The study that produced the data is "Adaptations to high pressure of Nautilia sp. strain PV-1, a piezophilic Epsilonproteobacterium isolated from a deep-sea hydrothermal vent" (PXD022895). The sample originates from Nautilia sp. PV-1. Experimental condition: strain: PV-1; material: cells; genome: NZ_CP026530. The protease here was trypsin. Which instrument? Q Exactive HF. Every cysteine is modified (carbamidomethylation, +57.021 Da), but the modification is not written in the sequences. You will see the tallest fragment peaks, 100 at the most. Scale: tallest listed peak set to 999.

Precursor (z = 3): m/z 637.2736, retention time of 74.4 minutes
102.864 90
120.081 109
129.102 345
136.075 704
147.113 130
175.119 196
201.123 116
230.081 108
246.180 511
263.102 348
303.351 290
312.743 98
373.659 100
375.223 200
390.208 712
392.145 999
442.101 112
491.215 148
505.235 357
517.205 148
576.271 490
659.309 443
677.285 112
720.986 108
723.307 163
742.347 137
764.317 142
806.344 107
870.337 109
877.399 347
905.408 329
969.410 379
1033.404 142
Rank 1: DKDGFNSIYM(ox)M(ox)ADSGAR [99%]
Mods: oxidation on M10 and oxidation on M11; Formula: C78H120N22O30S2; Calculated mass: 1908.7982 Da; Share of listed intensity explained: 55%; Bond coverage: 9 of 16; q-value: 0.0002; Order not fixed by the main ion series: D1-N6, S14-A16
Peak assignments: y4 = 390.21; Imm-Y = 136.08; y6 = 576.27; y7-CH4SO = 659.31; y9-CH4SO = 969.41; y5 = 505.24; b8 = 877.40; y1 = 175.12; y7 = 723.31; y9^2+ = 517.21; y9 = 1033.40; b7 = 764.32; int(SI) = 201.12; b6 = 677.29; y8 = 870.34; Imm-F = 120.08; y8-CH4SO = 806.34; b7-H2O^2+ = 373.66